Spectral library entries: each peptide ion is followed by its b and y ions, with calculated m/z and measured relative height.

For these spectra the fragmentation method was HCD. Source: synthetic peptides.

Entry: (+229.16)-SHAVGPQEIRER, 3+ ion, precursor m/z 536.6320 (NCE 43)
(175.119 : 539) (y1)
(227.634 : 709) (b2++)
(230.635 : 10) (y3++)
(263.153 : 350) (b3++)
(287.177 : 360) (y4++)
(304.162 : 110) (y2)
(312.687 : 50) (b4++)
(317.202 : 230) (b1)
(341.198 : 90) (b5++)
(351.698 : 20) (y5++)
(453.753 : 30) (b7++)
(454.261 : 999) (b2)
(460.263 : 20) (y3)
(464.254 : 130) (y7++)
(492.765 : 190) (y8++)
(518.275 : 30) (b8++)
(525.298 : 789) (b3)
(542.299 : 120) (y9++)
(573.347 : 90) (y4)
(577.817 : 140) (y10++)
(624.367 : 250) (b4)
(646.347 : 140) (y11++)
(652.867 : 50) (b10++)
(681.388 : 210) (b5)
(702.389 : 50) (y5)
(717.389 : 80) (b11++)
(830.448 : 30) (y6)
(906.500 : 20) (b7)
(927.501 : 100) (y7)
(984.522 : 110) (y8)
(1083.591 : 50) (y9)
(1154.628 : 30) (y10)

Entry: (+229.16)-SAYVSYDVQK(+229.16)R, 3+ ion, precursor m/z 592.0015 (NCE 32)
(175.119 : 120) (y1)
(266.692 : 10) (y2++)
(317.202 : 40) (b1)
(330.721 : 20) (y3++)
(380.256 : 999) (y4++)
(388.239 : 60) (b2)
(437.769 : 20) (y5++)
(551.303 : 120) (b3)
(562.817 : 30) (y7++)
(612.351 : 40) (y8++)
(650.371 : 110) (b4)
(693.883 : 40) (y9++)
(729.401 : 60) (y10++)
(737.403 : 110) (b5)
(800.443 : 110) (b10++)
(1015.493 : 330) (b7)
(1114.562 : 20) (b8)
(1124.626 : 20) (y7)

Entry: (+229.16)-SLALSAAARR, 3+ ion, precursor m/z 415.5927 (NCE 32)
(175.119 : 400) (y1)
(201.632 : 20) (y3++)
(237.151 : 70) (y4++)
(272.669 : 100) (y5++)
(316.185 : 170) (y6++)
(317.202 : 90) (b1)
(331.220 : 20) (y2)
(372.727 : 70) (y7++)
(402.257 : 80) (y3)
(408.246 : 60) (y8++)
(430.286 : 330) (b2)
(464.788 : 80) (y9++)
(473.294 : 110) (y4)
(501.323 : 999) (b3)
(535.830 : 220) (b9++)
(544.331 : 490) (y5)
(614.407 : 200) (b4)
(631.363 : 170) (y6)
(701.440 : 150) (b5)
(744.448 : 30) (y7)
(772.477 : 50) (b6)
(815.485 : 20) (y8)
(843.514 : 30) (b7)
(914.551 : 20) (b8)

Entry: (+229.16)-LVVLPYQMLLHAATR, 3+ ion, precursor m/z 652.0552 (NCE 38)
(175.119 : 60) (y1)
(276.167 : 20) (y2)
(278.154 : 190) (y5++)
(334.696 : 30) (y6++)
(343.254 : 100) (b1)
(347.204 : 60) (y3)
(391.238 : 20) (y7++)
(418.241 : 190) (y4)
(442.323 : 250) (b2)
(456.758 : 20) (y8++)
(541.391 : 629) (b3)
(555.300 : 320) (y5)
(650.845 : 20) (y11++)
(654.475 : 999) (b4)
(668.384 : 270) (y6)
(751.528 : 20) (b5)
(781.468 : 190) (y7)
(912.508 : 210) (y8)
(914.591 : 110) (b6)
(1040.567 : 110) (y9)
(1042.650 : 60) (b7)
(1173.690 : 20) (b8)
(1203.630 : 50) (y10)
(1286.774 : 10) (b9)
(1300.683 : 60) (y11)

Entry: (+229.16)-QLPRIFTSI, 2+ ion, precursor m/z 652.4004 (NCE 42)
(132.102 : 120) (y1)
(219.134 : 250) (y2)
(320.182 : 40) (y3)
(358.229 : 869) (b1)
(362.737 : 390) (b4++)
(419.279 : 30) (b5++)
(471.313 : 999) (b2)
(492.813 : 70) (b6++)
(543.337 : 70) (b7++)
(586.853 : 150) (b8++)
(724.467 : 20) (b4)
(736.435 : 20) (y6)
(833.488 : 310) (y7)
(946.572 : 150) (y8)
(1085.667 : 10) (b7)

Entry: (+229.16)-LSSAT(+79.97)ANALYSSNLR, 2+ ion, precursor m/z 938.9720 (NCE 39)
(175.119 : 689) (y1)
(288.203 : 170) (y2)
(343.254 : 999) (b1)
(402.246 : 70) (y3)
(430.286 : 500) (b2)
(489.278 : 70) (y4)
(517.318 : 470) (b3)
(576.310 : 170) (y5)
(588.355 : 290) (b4)
(739.373 : 160) (y6)
(852.457 : 90) (y7)
(923.495 : 130) (y8)
(954.450 : 30) (b7)
(1025.487 : 30) (b8)
(1037.537 : 130) (y9)
(1108.575 : 300) (y10)

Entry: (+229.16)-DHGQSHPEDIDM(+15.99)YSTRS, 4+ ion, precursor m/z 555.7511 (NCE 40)
(106.050 : 40) (y1)
(241.632 : 110) (b2++)
(262.151 : 60) (y2)
(270.142 : 70) (b3++)
(307.151 : 20) (y5++)
(334.172 : 90) (b4++)
(345.197 : 310) (b1)
(363.199 : 420) (y3)
(373.179 : 60) (b8+++)
(377.688 : 70) (b5++)
(411.521 : 360) (b9+++)
(446.217 : 280) (b6++)
(450.231 : 999) (y4)
(482.256 : 130) (b2)
(487.558 : 110) (b11+++)
(494.744 : 20) (b7++)
(539.278 : 120) (b3)
(552.237 : 30) (y9++)
(559.265 : 180) (b8++)
(613.294 : 629) (y5)
(616.778 : 779) (b9++)
(667.336 : 250) (b4)
(673.320 : 100) (b10++)
(730.834 : 450) (b11++)
(754.368 : 250) (b5)
(760.329 : 40) (y6)
(804.352 : 30) (b12++)
(875.356 : 30) (y7)
(891.427 : 280) (b6)

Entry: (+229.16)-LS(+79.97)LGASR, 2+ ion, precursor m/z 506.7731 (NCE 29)
(175.119 : 440) (y1)
(262.151 : 240) (y2)
(333.188 : 130) (y3)
(343.254 : 240) (b1)
(390.210 : 280) (y4)
(503.294 : 999) (y5)
(510.253 : 250) (b2)
(623.337 : 20) (b3)
(670.292 : 40) (y6)
(680.358 : 90) (b4)
(751.395 : 140) (b5)
(838.427 : 30) (b6)

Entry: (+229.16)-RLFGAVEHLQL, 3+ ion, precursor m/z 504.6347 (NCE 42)
(132.102 : 50) (y1)
(193.639 : 10) (b1++)
(260.160 : 20) (y2)
(352.226 : 20) (b4++)
(386.271 : 30) (b1)
(387.745 : 140) (b5++)
(437.279 : 220) (b6++)
(501.800 : 999) (b7++)
(570.330 : 160) (b8++)
(774.482 : 70) (b5)
(873.551 : 60) (b6)
(1002.593 : 210) (b7)

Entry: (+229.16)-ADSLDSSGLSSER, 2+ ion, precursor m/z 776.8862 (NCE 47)
(175.119 : 999) (y1)
(301.207 : 280) (b1)
(304.162 : 110) (y2)
(391.194 : 80) (y3)
(416.234 : 619) (b2)
(478.226 : 60) (y4)
(503.266 : 320) (b3)
(591.310 : 20) (y5)
(616.350 : 140) (b4)
(648.331 : 40) (y6)
(731.377 : 300) (b5)
(735.363 : 30) (y7)
(818.409 : 60) (b6)
(822.395 : 270) (y8)
(905.441 : 50) (b7)
(937.422 : 20) (y9)
(962.463 : 120) (b8)
(1075.547 : 10) (b9)
(1137.538 : 60) (y11)